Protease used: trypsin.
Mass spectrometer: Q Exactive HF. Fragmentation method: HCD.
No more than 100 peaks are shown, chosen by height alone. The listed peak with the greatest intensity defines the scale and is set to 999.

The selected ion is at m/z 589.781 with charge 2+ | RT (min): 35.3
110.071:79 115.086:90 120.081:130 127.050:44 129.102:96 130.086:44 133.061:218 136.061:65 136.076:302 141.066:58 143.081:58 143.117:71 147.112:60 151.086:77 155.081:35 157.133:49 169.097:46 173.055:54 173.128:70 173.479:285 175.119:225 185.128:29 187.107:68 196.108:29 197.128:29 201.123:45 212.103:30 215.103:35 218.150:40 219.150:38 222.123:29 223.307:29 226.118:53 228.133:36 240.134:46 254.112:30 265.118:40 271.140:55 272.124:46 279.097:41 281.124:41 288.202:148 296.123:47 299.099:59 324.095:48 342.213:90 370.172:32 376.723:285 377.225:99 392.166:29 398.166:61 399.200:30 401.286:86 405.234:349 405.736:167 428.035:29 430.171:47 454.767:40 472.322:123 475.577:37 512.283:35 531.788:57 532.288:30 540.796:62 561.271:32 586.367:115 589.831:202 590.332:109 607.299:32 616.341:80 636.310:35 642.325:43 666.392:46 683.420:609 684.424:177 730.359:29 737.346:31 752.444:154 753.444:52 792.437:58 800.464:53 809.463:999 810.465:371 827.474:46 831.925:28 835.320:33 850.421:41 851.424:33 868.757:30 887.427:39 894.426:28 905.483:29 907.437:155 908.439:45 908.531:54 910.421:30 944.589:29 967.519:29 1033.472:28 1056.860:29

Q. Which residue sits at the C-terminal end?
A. Arginine, R.

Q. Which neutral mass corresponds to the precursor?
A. 1177.547 Da, i.e. (m/z − 1.00728) × 2.

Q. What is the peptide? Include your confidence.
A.
* GDVGS[Phospho]PNAILR, probability 0.99

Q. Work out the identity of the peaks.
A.
- 175.12: y1
- 288.20: y2
- 401.29: y3
- 472.32: y4
- 586.37: y5
- 683.42: y6
- 342.21: y6++
- 850.42: y7
- 907.44: y8
- 561.27: y10++
- 173.06: b2
- 272.12: b3
- 666.39: y6-NH3
- 752.44: y7-H3PO4
- 376.72: y7-H3PO4++
- 809.46: y8-H3PO4
- 405.23: y8-H3PO4++
- 908.53: y9-H3PO4
- 454.77: y9-H3PO4++
- 512.28: y10-H3PO4++
- 254.11: b3-H2O
- 398.17: b5-H3PO4
- 540.80: prec-H3PO4++
- 157.13: AI-CO internal
- 185.13: AI internal
- 187.11: DV-CO internal
- 212.10: PN internal
- 215.10: DV internal
- 324.10: VGS[Phospho] internal
- 377.23: y7-H3PO4++ iso1
- 405.74: y8-H3PO4++ iso1
- 684.42: y6 iso1
- 753.44: y7-H3PO4 iso1
- 810.47: y8-H3PO4 iso1
- 851.42: y7 iso1
- 908.44: y8 iso1

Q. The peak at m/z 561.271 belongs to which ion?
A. m/z 561.271 is y10++: the last 10 residues (DVGSPNAILR), charge 2+.